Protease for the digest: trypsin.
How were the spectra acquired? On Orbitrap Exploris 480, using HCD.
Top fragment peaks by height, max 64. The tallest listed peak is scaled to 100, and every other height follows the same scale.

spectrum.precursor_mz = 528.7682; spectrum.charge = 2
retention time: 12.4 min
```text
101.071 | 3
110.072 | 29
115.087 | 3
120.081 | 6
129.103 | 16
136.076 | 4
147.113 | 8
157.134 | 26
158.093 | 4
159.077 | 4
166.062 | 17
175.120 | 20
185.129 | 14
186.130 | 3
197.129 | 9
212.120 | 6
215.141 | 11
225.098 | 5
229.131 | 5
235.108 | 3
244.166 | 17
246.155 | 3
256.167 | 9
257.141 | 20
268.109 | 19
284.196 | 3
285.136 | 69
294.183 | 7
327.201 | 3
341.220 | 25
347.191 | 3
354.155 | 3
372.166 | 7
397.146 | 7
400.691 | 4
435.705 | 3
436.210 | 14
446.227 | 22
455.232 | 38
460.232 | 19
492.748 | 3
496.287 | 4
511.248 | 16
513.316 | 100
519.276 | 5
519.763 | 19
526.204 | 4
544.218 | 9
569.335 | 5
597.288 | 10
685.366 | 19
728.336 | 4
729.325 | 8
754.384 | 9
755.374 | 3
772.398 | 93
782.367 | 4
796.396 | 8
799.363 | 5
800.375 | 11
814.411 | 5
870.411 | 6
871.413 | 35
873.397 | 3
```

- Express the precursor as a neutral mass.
  The m/z less the proton mass (1.00728), all multiplied by 2, is 1055.522 Da.

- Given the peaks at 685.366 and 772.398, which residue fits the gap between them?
  Taking the difference yields 87.032, in agreement with serine (S), residue mass 87.032.

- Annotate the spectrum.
  175.120 (y1 +R) | 513.316 (y4 +PLQ) | 685.366 (y6 +GD) | 772.398 (y7 +S) | 455.232 (y8++ +H) | 285.136 (b2 +FH) | 372.166 (b3 +S) | 544.218 (b5 +GD) | 158.093 (y1-NH3) | 496.287 (y4-NH3) | 754.384 (y7-H2O) | 755.374 (y7-NH3) | 446.227 (y8-H2O++) | 354.155 (b3-H2O) | 526.204 (b5-H2O) | 257.141 (a2) | 519.763 (p-H2O++) | 225.098 (int(HS)) | 397.146 (int(HSGD)) | 101.071 (imm. Q) | 110.072 (imm. H) | 120.081 (imm. F)

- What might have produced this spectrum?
  FHSGDPLQR
Assignment confidence: confident, 99%
Another precursor seems to contribute: AIAAMHPGMR/2 at m/z 527.77, with 185.129 (b2) | 256.167 (b3) | 327.201 (b4) | 460.232 (y4) | 728.336 (y6) | 870.411 (y8)